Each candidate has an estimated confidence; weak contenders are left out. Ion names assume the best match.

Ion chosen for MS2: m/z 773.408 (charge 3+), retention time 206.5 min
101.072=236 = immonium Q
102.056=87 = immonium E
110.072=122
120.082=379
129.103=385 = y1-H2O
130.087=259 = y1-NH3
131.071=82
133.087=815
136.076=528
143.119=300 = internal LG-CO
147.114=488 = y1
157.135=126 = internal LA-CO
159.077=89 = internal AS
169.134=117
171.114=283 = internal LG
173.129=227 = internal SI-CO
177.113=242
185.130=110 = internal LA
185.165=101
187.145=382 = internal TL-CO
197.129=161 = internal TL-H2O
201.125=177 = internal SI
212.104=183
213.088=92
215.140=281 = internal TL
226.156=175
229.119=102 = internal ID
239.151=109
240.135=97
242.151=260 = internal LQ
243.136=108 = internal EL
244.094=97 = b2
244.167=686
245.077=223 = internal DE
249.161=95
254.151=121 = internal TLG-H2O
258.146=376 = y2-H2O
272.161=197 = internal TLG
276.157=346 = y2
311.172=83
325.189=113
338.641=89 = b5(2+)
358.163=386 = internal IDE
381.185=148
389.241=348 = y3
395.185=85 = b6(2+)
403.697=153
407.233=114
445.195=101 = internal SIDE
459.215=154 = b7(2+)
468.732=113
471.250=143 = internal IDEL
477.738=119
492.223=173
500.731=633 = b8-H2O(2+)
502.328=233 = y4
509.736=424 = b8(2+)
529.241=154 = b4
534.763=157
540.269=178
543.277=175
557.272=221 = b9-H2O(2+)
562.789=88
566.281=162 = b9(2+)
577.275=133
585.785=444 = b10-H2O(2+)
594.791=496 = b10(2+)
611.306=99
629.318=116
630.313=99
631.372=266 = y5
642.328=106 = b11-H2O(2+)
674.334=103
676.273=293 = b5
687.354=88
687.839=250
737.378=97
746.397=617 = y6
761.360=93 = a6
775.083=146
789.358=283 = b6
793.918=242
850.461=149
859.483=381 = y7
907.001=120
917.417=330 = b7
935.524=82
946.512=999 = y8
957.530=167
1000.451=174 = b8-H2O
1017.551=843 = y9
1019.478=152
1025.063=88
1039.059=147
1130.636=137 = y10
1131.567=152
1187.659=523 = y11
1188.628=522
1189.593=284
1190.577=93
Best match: DQREM[Oxidation]LQTLGLASIDELIEK 99%
Chemical formula: C98H168N26O36S
Calculated mass: 2317.1835 Da
Bond coverage: 17 of 19
Protein: Glycine dehydrogenase (decarboxylating), mitochondrial (GLDC, P23378)
Residues the ladder does not order: D1-Q2, R3-E4

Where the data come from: This one is from Homo sapiens. Sample details: method: Q Exactive, LC-MS/MS. Proteolysis was carried out with trypsin. The fragmentation method was HCD.